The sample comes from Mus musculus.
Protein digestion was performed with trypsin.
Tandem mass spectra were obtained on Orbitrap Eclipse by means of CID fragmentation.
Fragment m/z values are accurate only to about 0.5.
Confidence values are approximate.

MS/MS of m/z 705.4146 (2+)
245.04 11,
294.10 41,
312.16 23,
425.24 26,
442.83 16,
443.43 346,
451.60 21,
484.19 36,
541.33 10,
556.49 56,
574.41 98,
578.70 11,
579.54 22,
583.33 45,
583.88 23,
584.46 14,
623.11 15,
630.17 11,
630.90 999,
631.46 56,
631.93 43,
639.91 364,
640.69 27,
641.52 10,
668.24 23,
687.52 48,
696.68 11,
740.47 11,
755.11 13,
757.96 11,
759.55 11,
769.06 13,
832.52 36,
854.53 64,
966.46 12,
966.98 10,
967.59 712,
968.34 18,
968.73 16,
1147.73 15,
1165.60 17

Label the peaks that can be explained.
y4 (443.43) | y5 +L (556.49) | b5 (854.53) | b6 +L (967.59) | y4-18 (425.24)

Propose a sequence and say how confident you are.
(tmtpro)-FSTDVLPTLL
Reliability: 99%

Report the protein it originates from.
Phosducin (Pdc, Q9QW08), residues 179 to 188.

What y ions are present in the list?
y4 and y5.

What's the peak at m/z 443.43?
The peak at m/z 443.43 is assigned to y4, which represents the last 4 residues (PTLL), charge 1+.